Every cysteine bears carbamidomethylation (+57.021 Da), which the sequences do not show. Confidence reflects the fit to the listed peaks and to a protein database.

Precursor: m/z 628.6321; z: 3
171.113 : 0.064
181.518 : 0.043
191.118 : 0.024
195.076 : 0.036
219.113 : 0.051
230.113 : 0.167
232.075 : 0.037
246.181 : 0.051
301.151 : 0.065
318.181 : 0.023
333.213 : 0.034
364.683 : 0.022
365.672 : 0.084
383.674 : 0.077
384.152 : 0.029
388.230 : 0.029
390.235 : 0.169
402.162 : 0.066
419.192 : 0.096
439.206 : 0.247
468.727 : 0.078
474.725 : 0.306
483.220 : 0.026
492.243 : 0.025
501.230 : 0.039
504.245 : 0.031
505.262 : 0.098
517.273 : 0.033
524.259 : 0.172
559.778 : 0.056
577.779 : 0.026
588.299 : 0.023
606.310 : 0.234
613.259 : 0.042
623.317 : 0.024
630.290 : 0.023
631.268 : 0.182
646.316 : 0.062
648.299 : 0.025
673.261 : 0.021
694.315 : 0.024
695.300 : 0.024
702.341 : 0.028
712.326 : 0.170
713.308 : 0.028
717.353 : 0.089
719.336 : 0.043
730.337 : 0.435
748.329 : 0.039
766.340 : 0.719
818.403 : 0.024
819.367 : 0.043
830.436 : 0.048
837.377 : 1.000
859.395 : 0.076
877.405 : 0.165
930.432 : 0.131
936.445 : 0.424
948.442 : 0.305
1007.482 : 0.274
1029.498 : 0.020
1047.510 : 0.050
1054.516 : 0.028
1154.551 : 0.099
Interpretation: TQAGGTDVFAVACTDGSVK, probability 99%
PTMs: only the fixed ones | Monoisotopic mass: 1882.8731 Da | Share of listed intensity explained: 77% | Cleavages seen: 13 of 18 | Species: Chlamydomonas reinhardtii
Matched peaks:
837.38  y8
766.34  y7
730.34  b8
936.45  y9
948.44  b10
1007.48  y10
606.31  y6
631.27  b7
712.33  b8-H2O
390.24  y4
230.11  b2
877.41  b9
930.43  b10-H2O
1154.55  y11
505.26  y5
419.19  y8++
468.73  y9++
383.67  y7++
859.40  b9-H2O
301.15  b3
171.11  int AV
246.18  y2
219.11  int FA
1047.51  b11
819.37  y8-H2O
613.26  b7-H2O
748.33  y7-H2O
232.08  int AC
333.21  y3
504.25  y10++
702.34  a8
713.31  b8-NH3
577.78  y11++
191.12  int FA-CO
588.30  y6-H2O
318.18  int VFA
1029.50  b11-H2O
Further peaks fit a co-eluting peptide: VEAQLEAANGALAEEAAAR, charge 3, m/z 628.65; its peaks: y4 388.23, y5 517.27, y6 646.32, y7 717.35, y8 830.44, b11 1054.52

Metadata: The sample material stems from Chlamydomonas reinhardtii. The protein sample was treated with trypsin for digestion. Source instrument: Orbitrap Eclipse.